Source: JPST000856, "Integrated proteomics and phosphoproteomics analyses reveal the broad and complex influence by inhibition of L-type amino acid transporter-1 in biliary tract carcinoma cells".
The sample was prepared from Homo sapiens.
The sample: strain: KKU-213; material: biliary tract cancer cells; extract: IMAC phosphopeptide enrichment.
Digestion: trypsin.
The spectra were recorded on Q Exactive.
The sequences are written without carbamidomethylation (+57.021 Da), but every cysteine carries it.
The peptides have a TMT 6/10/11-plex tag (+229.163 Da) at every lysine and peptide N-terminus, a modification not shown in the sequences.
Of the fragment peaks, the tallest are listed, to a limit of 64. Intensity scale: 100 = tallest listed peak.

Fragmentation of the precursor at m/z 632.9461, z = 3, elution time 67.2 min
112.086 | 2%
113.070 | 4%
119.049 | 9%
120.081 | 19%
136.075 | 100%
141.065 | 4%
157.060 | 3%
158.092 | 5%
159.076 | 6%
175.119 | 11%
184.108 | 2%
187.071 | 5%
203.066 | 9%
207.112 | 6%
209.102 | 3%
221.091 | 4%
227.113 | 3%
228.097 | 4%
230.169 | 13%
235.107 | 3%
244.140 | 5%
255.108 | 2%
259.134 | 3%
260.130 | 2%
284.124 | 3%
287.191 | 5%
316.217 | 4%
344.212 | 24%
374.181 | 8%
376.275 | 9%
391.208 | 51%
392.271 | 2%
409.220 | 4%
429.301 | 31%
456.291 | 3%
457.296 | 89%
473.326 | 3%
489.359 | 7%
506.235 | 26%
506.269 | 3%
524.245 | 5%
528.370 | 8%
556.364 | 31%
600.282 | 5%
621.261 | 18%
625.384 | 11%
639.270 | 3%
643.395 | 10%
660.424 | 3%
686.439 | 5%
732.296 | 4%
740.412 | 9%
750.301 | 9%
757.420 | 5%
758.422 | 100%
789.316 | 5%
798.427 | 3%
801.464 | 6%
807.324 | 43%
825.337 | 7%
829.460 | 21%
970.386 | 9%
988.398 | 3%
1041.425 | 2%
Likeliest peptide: GGLVSDAYGEDDFS(ph)R [near certain]
Formula: C75[13C]4H119N19[15N]O32P
Precursor error: +1.2 ppm
Explained intensity: 85%
Bonds covered: 8 of 14
From protein: SAP30-binding protein (SAP30BP, Q9UHR5)
Peaks accounted for:
mz,ion
175.119,y(1)
287.191,b(1)
344.212,b(2)
457.296,b(3)
556.364,b(4)
643.395,b(5)
758.422,b(6)
829.460,b(7)
158.092,y(1)-NH3
244.140,y(2)-H3PO4
391.208,y(3)-H3PO4
506.235,y(4)-H3PO4
621.261,y(5)-H3PO4
750.301,y(6)-H3PO4
807.324,y(7)-H3PO4
970.386,y(8)-H3PO4
1041.425,y(9)-H3PO4
625.384,b(5)-H2O
740.412,b(6)-H2O
316.217,a(2)
429.301,a(3)
528.370,a(4)
801.464,a(7)
600.282,precursor-H3PO4^3+
159.076,internal DA-CO
187.071,internal DA
203.066,internal SD
207.112,internal AY-CO
221.091,internal YG
235.107,internal AY
112.086,Imm-R-NH3
120.081,Imm-F
136.075,Imm-Y
230.169,whole tag